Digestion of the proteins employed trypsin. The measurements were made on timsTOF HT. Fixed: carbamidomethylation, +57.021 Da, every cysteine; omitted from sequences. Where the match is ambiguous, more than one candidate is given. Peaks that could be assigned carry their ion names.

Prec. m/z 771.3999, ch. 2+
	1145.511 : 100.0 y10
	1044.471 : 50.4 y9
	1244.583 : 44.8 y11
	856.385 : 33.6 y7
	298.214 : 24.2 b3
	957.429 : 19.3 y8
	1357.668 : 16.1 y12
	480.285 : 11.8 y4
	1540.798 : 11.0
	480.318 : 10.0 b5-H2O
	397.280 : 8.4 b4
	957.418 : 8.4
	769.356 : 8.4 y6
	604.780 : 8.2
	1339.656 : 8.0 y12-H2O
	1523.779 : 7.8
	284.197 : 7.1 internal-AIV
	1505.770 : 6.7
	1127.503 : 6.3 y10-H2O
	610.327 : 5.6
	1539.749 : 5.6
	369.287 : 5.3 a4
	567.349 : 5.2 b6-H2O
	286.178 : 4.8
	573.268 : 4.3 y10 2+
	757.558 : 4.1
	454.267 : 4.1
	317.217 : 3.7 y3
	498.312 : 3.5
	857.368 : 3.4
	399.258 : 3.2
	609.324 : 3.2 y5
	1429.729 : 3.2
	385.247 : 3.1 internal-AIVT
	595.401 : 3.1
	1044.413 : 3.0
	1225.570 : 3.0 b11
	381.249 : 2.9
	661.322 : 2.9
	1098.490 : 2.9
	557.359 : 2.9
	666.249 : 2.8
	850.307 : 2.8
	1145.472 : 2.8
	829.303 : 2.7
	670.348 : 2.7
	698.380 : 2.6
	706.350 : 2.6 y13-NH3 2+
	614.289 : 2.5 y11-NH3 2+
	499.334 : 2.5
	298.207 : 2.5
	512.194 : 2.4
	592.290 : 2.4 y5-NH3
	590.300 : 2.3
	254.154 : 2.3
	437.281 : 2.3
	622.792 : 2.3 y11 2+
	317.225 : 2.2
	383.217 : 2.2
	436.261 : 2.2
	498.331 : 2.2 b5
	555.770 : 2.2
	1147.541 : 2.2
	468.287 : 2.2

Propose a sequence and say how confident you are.
IAIVTSTSCEYGLK
Certainty: 0.99

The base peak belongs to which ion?
The peak at m/z 1145.511 is assigned to y10, which represents the last 10 residues (TSTSCEYGLK), charge 1+.

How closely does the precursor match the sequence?
Using the theoretical m/z of 771.3976, one obtains an error of +3.0 ppm.

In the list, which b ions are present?
b3, b4, b5 and b11.